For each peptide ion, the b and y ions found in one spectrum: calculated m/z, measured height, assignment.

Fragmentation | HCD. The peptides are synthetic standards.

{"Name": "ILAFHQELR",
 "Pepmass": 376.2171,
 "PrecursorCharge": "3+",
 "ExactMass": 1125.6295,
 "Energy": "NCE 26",
 "msms": [[175.119,80,"y1"],[227.175,80,"b2"],[288.203,220,"y2"],[341.685,1000,"y5^2"],[415.219,480,"y6^2"],[417.246,120,"y3"],[450.738,740,"y7^2"],[507.280,600,"y8^2"],[545.304,510,"y4"],[682.363,350,"y5"],[829.432,110,"y6"],[900.469,30,"y7"]]}

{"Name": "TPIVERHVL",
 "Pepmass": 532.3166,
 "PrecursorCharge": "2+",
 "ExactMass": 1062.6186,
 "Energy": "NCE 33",
 "msms": [[132.102,20,"y1"],[199.108,260,"b2"],[231.170,70,"y2"],[312.192,160,"b3"],[368.229,50,"y3"],[376.724,60,"y6^2"],[411.260,50,"b4"],[417.235,220,"b7^2"],[433.266,100,"y7^2"],[466.769,110,"b8^2"],[481.793,740,"y8^2"],[524.330,120,"y4"],[540.303,30,"b5"],[653.373,400,"y5"],[696.404,90,"b6"],[752.441,1000,"y6"],[833.463,230,"b7"],[865.525,680,"y7"],[962.578,110,"y8"]]}

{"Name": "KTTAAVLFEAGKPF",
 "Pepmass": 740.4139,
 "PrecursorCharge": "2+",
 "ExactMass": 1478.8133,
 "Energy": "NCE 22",
 "msms": [[230.150,50,"b2"],[263.139,1000,"y2"],[331.198,10,"b3"],[391.234,30,"y3"],[402.235,30,"b4"],[448.255,60,"y4"],[473.272,60,"b5"],[519.293,70,"y5"],[572.340,150,"b6"],[609.348,80,"b12^2"],[648.335,50,"y6"],[657.874,80,"b13^2"],[685.424,120,"b7"],[795.404,100,"y7"],[832.493,70,"b8"],[908.488,90,"y8"],[961.535,90,"b9"],[1007.556,60,"y9"],[1032.572,100,"b10"],[1078.593,40,"y10"],[1089.594,100,"b11"],[1149.630,20,"y11"],[1217.689,390,"b12"],[1250.678,60,"y12"],[1351.726,60,"y13"]]}

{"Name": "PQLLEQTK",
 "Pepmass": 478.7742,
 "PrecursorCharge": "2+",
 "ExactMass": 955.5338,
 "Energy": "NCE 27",
 "msms": [[147.113,70,"y1"],[226.119,650,"b2"],[248.160,100,"y2"],[339.203,210,"b3"],[376.219,80,"y3"],[430.248,40,"y7^2"],[452.287,50,"b4"],[505.262,160,"y4"],[581.329,50,"b5"],[618.346,320,"y5"],[709.388,30,"b6"],[731.430,1000,"y6"],[810.436,20,"b7"],[859.488,350,"y7"]]}

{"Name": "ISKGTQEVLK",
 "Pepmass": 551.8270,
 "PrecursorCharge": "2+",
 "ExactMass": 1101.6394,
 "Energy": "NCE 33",
 "msms": [[147.113,320,"y1"],[201.123,90,"b2"],[260.197,200,"y2"],[329.218,20,"b3"],[359.265,80,"y3"],[372.698,20,"b7^2"],[386.240,30,"b4"],[451.769,470,"y8^2"],[488.308,60,"y4"],[495.285,590,"y9^2"],[615.346,40,"b6"],[616.366,60,"y5"],[717.414,140,"y6"],[744.389,90,"b7"],[774.436,1000,"y7"],[843.457,150,"b8"],[902.531,260,"y8"],[956.541,30,"b9"],[989.563,310,"y9"]]}

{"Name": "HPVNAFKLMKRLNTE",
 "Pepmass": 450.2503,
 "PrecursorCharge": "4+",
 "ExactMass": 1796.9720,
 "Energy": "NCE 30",
 "msms": [[148.060,1000,"y1"],[235.119,290,"b2"],[249.108,160,"y2"],[260.137,40,"b5^2"],[334.187,160,"b3"],[427.245,40,"y10^3"],[441.589,50,"b11^3"],[446.239,210,"y7^2"],[448.230,210,"b4"],[450.924,170,"y11^3"],[454.261,70,"b8^2"],[479.283,100,"b12^3"],[502.781,130,"y8^2"],[517.298,280,"b13^3"],[519.267,290,"b5"],[550.980,260,"b14^3"],[554.312,400,"y14^3"],[566.829,220,"y9^2"],[632.336,50,"y5"],[640.363,170,"y10^2"],[666.336,140,"b6"],[675.882,60,"y11^2"],[732.903,260,"y12^2"],[760.431,50,"y6"],[782.437,140,"y13^2"],[891.472,60,"y7"],[1004.556,80,"y8"]]}

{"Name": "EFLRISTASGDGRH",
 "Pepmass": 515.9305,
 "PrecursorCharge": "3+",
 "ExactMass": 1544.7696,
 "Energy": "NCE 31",
 "msms": [[156.077,1000,"y1"],[185.103,67,"y3^2"],[242.617,33,"y4^2"],[271.128,211,"y5^2"],[277.118,56,"b2"],[312.178,22,"y2"],[314.644,578,"y6^2"],[350.162,156,"y7^2"],[369.199,355,"y3"],[390.202,11,"b3"],[400.686,33,"y8^2"],[424.237,22,"b7^2"],[444.202,11,"y9^2"],[484.226,211,"y4"],[541.248,667,"y5"],[546.303,44,"b4"],[578.794,100,"y11^2"],[628.280,978,"y6"],[635.337,422,"y12^2"],[659.388,100,"b5"],[695.857,67,"b13^2"],[699.317,311,"y7"],[708.871,111,"y13^2"],[746.420,78,"b6"],[800.365,111,"y8"],[847.467,156,"b7"],[887.397,22,"y9"],[918.504,156,"b8"],[1005.536,22,"b9"]]}

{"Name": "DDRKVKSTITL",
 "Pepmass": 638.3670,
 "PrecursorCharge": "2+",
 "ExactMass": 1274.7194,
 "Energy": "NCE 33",
 "msms": [[132.102,40,"y1"],[233.150,350,"y2"],[346.234,20,"y3"],[371.714,50,"b6^2"],[387.162,50,"b3"],[415.230,20,"b7^2"],[465.754,180,"b8^2"],[522.296,1000,"b9^2"],[523.340,150,"y9^2"],[572.820,610,"b10^2"],[580.854,250,"y10^2"],[614.326,100,"b5"],[662.408,40,"y6"],[742.421,150,"b6"],[829.453,40,"b7"],[889.572,10,"y8"],[930.500,60,"b8"],[1043.584,90,"b9"]]}